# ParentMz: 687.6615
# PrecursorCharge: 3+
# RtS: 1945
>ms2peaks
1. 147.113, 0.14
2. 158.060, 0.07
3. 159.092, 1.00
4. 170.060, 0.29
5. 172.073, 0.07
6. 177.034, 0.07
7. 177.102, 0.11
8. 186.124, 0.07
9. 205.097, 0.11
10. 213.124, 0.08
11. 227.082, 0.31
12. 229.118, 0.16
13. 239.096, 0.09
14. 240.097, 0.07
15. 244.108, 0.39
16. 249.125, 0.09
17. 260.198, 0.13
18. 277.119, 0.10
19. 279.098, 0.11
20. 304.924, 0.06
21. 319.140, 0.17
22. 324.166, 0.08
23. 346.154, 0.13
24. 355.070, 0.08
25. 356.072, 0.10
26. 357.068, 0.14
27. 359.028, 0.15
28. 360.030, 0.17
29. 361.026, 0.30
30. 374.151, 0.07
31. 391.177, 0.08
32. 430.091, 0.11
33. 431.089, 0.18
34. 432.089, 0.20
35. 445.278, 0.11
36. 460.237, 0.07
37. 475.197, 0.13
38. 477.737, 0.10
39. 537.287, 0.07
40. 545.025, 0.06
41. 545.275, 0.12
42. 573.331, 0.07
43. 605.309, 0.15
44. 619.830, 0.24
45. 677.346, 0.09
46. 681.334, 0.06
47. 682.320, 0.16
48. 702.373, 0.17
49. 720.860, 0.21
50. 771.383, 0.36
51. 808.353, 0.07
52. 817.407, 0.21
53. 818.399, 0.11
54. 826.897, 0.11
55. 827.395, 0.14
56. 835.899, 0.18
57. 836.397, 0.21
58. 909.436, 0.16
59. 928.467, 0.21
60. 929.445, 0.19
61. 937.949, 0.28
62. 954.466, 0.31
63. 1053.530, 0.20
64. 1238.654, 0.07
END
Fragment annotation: y1 +K (147.113), y2 +L (260.198), y4 +GQ (445.278), y5 +Q (573.331), y6 +E (702.373), y7 +D (817.407), y8 +H (954.466), y8^2 (477.737), y9 +V (1053.530), y11 +GK (1238.654), y11^2 (619.830), y12^2 +D (677.346), y13^2 +S (720.860), y14^2 +T (771.383), y15^2 +E (835.899), y16^2 +F (909.436), y17^2 +G (937.949), b2 +WG (244.108), b3 +F (391.177), y15-H2O^2 (826.897), y15-NH3^2 (827.395), y17-NH3^2 (929.445), int(GF-CO) (177.102), int(GK) (186.124), int(GF) (205.097), int(FE-CO) (249.125), int(FE) (277.119), imm. W (159.092), y15^2 M+1 (836.397)
Likeliest peptide: WGFETSDGKVHDEQGQLK
Posterior probability: 0.99
Modifications: none | Molecular formula: C90H133N25O31 | Precursor error: +1.3 ppm | Intensity explained: 56% | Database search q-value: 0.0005 | Observed mass: 2059.963 Da | Stretches of unproven order: G8-K9, G15-Q16

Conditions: The specimen is from Hermetia illucens. Sample conditions: material: whole larvae; time: fifth-instar larvae, 24 h after challenge; treatment: untreated control; extract: 8 M urea lysate, ultrafiltration filtrate (peptides). Enzyme field: none; sample not digested. Fragmentation was carried out by HCD, with Q Exactive HF-X as the instrument.